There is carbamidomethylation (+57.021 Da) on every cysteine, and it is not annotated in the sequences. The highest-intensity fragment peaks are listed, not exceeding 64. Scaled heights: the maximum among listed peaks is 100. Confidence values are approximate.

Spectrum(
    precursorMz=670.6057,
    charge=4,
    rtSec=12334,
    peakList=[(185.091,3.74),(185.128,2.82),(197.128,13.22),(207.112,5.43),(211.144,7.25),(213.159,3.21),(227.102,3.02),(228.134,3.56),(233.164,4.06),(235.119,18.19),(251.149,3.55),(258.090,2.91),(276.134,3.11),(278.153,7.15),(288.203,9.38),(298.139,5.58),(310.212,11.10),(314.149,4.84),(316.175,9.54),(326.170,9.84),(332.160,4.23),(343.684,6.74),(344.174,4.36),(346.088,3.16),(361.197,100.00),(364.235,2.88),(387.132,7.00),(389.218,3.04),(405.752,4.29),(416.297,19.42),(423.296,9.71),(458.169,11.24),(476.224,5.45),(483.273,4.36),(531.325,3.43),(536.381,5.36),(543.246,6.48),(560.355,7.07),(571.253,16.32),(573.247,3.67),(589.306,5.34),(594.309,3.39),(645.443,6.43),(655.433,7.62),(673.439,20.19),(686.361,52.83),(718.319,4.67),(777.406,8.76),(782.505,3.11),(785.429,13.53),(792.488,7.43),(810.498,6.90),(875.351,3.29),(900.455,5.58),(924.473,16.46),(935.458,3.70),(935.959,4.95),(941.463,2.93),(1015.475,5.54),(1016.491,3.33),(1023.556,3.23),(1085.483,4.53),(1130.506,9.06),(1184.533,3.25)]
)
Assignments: 361.197 = y2 | 476.224 = y3 | 589.306 = y4 | 686.361 = y5 | 343.684 = y5^2+ | 785.429 = y6 | 900.455 = y7 | 1015.475 = y8 | 1130.506 = y9 | 935.458 = y16^2+ | 235.119 = b2 | 560.355 = b5 | 673.439 = b6 | 810.498 = b7 | 405.752 = b7^2+ | 344.174 = y2-NH3 | 316.175 = b3-H2O | 655.433 = b6-H2O | 792.488 = b7-H2O | 645.443 = a6 | 782.505 = a7 | 197.128 = int PV | 211.144 = int PL | 213.159 = int VL | 228.134 = int LGG | 251.149 = int LH | 310.212 = int PVL | 326.170 = int PLD | 346.088 = int DDD | 364.235 = int LLH | 423.296 = int PVLL | 536.381 = int PVLLL | 935.959 = y16^2+ M+1
Best match: HPVLLLHPLGGWTKDDDVPLDWR
Certainty: 0.99
Competing matches: none
Formula: C125H187N33O33; Monoisotopic mass: 2678.3969 Da; Measured neutral mass: 2678.394 Da; Order taken from the database: H1-P2, V3-L5, P8-K14, W22-R23

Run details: Sample origin: Homo sapiens. The study compares proteomes of primary endometrial stromal cells to understand the molecular changes of endometriosis. Ectopic stromal cells from endometriotic lesions, eutopic stromal cells from women with endometriosis and eutopic stromal cells from control women were cultured and quantified against a spike-in SILAC standard. Each sample was fractionated and measured in several runs. The sample: material: eutopic endometrial stromal cells; method: SILAC spike-in standard, Q Exactive LC-MS/MS. The proteins underwent trypsin digestion. Fragmented by HCD.